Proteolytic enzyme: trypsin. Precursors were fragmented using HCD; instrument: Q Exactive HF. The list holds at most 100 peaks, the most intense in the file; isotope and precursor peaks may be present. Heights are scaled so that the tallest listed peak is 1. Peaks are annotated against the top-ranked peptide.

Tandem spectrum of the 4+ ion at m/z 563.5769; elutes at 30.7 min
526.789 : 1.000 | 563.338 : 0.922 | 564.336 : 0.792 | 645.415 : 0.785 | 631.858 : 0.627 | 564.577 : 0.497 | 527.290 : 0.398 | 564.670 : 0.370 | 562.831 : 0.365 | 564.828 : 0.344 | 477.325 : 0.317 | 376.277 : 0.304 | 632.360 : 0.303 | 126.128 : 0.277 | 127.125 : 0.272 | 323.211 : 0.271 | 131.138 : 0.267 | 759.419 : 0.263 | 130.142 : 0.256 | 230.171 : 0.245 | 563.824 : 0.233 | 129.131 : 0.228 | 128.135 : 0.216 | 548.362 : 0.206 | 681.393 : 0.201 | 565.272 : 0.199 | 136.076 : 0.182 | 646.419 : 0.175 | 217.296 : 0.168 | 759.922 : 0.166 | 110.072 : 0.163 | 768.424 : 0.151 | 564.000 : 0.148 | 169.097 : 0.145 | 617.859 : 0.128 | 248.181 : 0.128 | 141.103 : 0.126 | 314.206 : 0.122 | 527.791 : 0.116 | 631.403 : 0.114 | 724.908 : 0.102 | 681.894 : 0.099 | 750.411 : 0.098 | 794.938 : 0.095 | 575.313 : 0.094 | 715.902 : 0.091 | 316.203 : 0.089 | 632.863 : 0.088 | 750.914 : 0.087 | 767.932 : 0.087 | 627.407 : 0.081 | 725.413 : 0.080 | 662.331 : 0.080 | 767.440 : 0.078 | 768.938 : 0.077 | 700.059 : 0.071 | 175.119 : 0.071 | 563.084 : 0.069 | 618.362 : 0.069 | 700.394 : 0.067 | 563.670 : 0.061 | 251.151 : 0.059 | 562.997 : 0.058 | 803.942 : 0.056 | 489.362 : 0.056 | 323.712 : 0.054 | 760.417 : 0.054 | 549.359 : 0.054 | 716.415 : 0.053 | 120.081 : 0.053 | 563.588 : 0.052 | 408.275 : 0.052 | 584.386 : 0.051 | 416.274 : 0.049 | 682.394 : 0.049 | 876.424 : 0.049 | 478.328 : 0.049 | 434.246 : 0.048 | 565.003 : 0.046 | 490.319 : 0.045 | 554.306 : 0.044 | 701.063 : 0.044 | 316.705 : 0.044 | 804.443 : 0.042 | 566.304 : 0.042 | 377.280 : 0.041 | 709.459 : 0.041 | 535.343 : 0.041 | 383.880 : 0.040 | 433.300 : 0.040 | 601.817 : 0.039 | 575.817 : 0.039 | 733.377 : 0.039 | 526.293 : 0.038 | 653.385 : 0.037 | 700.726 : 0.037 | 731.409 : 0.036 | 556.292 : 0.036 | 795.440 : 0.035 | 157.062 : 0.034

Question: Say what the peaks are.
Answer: reporter ion 126.128, reporter ion 127.125, reporter ion 128.135, reporter ion 129.131, reporter ion 130.142, reporter ion 131.138, internal AP-CO 141.103, internal AP 169.097, intact tag 230.171, y(4)-H2O^2 314.206, y(4)^2 323.211, y(4)^2 isotope 323.712, y(1) 376.277, y(1) isotope 377.280, b(6)^2 434.246, y(2) 477.325, y(2) isotope 478.328, b(8)^2 526.789, b(8)^2 isotope 527.290, b(8)^2 2nd isotope 527.791, y(3) 548.362, b(9)^2 575.313, b(9)^2 isotope 575.817, y(4)-H2O 627.407, b(10)^2 631.858, b(10)^2 isotope 632.360, b(10)^2 2nd isotope 632.863, y(4) 645.415, y(4) isotope 646.419, b(11)^2 681.393, b(11)^2 isotope 681.894, b(11)^2 2nd isotope 682.394, b(12)-H2O^2 715.902, b(12)^2 724.908, b(12)^2 isotope 725.413, b(13)-H2O^2 759.419, b(13)-H2O^2 isotope 759.922, b(13)-H2O^2 2nd isotope 760.417, b(13)^2 768.424, b(14)-H2O^2 794.938, b(14)-H2O^2 isotope 795.440, b(14)^2 803.942, b(14)^2 isotope 804.443

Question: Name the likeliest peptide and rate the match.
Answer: (tmt)-ATPRPDANPLVSSAPATK(tmt) - 99%

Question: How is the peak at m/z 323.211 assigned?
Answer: The peak at m/z 323.211 belongs to y(4)^2, i.e. the last 4 residues (PATK), charge 2+.

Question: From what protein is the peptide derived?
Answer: Treacher Collins Franceschetti syndrome 1, homolog (Predicted), isoform CRA_a (Tcof1_predicted, A6IXE0), residues 1101 to 1118 (shared; other genes: 1).

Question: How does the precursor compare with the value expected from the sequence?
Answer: The calculated m/z comes out at 563.5757, for an error of +2.1 ppm.